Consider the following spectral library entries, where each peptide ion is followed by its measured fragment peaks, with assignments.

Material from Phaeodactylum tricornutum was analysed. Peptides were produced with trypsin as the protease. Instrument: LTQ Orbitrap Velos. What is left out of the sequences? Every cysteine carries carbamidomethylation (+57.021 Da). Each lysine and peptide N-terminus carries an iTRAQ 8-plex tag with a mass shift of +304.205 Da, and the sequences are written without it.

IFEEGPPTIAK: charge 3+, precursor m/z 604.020
Peak: 102.055 / 9 = immonium E
Peak: 127.087 / 6 = GP-CO internal
Peak: 139.086 / 3
Peak: 141.095 / 4
Peak: 141.100 / 4
Peak: 143.101 / 3
Peak: 145.103 / 3
Peak: 145.106 / 3
Peak: 147.109 / 3
Peak: 149.116 / 5
Peak: 155.081 / 7 = GP internal
Peak: 171.113 / 3 = PT-CO internal
Peak: 173.092 / 4
Peak: 199.108 / 4 = PT internal
Peak: 201.184 / 6
Peak: 205.191 / 2
Peak: 219.194 / 12
Peak: 221.194 / 6
Peak: 223.201 / 6
Peak: 259.093 / 4 = EE internal
Peak: 268.165 / 4
Peak: 277.117 / 6 = FE internal
Peak: 278.150 / 13 = PPT-H2O internal
Peak: 296.161 / 7 = PPT internal
Peak: 305.210 / 12 = cleaved tag
Peak: 335.171 / 6
Peak: 347.706 / 4
Peak: 390.298 / 6 = a1
Peak: 406.161 / 3 = FEE internal
Peak: 412.227 / 7
Peak: 417.268 / 8 = y5(2+)
Peak: 418.293 / 55 = b1
Peak: 440.737 / 4
Peak: 451.315 / 42 = y1
Peak: 456.793 / 8 = y6-H2O(2+)
Peak: 465.798 / 44 = y6(2+)
Peak: 485.306 / 3 = y7-H2O(2+)
Peak: 491.310 / 5
Peak: 521.349 / 5
Peak: 522.352 / 74 = y2
Peak: 537.366 / 4 = a2
Peak: 565.362 / 25 = b2
Peak: 621.853 / 4
Peak: 635.435 / 23 = y3
Peak: 666.410 / 5 = a3
Peak: 694.404 / 32 = b3
Peak: 718.473 / 2 = y4-H2O
Peak: 736.483 / 13 = y4
Peak: 746.467 / 9
Peak: 795.451 / 5 = a4
Peak: 805.434 / 3 = b4-H2O
Peak: 815.528 / 12 = y5-H2O
Peak: 823.446 / 25 = b4
Peak: 832.535 / 2
Peak: 833.537 / 42 = y5
Peak: 862.458 / 12 = b5-H2O
Peak: 879.472 / 6
Peak: 880.468 / 100 = b5
Peak: 930.595 / 3 = y6
Peak: 977.513 / 3 = b6
Peak: 987.604 / 3 = y7
Peak: 1131.603 / 2
Peak: 1157.608 / 13 = b8-H2O
Peak: 1175.621 / 8 = b8
How sure: 0.99